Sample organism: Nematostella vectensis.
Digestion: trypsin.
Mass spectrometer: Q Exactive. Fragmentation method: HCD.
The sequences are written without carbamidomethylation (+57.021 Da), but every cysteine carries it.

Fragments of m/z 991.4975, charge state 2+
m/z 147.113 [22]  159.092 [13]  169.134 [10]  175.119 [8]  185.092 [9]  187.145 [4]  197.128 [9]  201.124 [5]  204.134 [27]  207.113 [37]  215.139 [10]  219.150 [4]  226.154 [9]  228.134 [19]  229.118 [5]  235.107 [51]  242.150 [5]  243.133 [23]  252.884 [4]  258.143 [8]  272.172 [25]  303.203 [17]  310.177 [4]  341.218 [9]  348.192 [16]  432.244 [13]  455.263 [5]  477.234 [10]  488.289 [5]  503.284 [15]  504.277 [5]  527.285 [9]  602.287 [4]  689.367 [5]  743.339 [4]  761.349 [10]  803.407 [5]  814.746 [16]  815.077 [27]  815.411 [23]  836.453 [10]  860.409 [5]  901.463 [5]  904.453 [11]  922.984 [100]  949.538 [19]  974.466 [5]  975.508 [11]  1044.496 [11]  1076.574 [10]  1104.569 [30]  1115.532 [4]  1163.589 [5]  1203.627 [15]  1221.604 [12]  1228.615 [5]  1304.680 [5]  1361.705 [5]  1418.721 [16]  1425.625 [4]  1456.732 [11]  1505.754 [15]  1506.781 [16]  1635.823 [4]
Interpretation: SFIESGGTVLSTNWAEVGK
Estimated probability: 99%
Modified residues: none
Calculated mass: 1980.9793 Da
Mass error: +0.6 ppm
Observed mass: 1980.980 Da
Residues the ladder does not order: S1-F2, L10-S11
Labelled peaks: 147.113 y1+, 159.092 W immonium, 201.124 int TV, 204.134 y2+, 207.113 a2+, 215.139 int IE-CO, 229.118 int EV, 235.107 b2+, 243.133 int IE, 258.143 int GTV, 303.203 y3+, 348.192 b3+, 432.244 y4+, 477.234 b4+, 503.284 y5+, 689.367 y6+, 761.349 b8-H2O+, 803.407 y7+, 860.409 b9-H2O+, 904.453 y8+, 974.466 y9-NH3+, 1104.569 y10+, 1203.627 y11+, 1304.680 y12+, 1361.705 y13+, 1418.721 y14+, 1505.754 y15+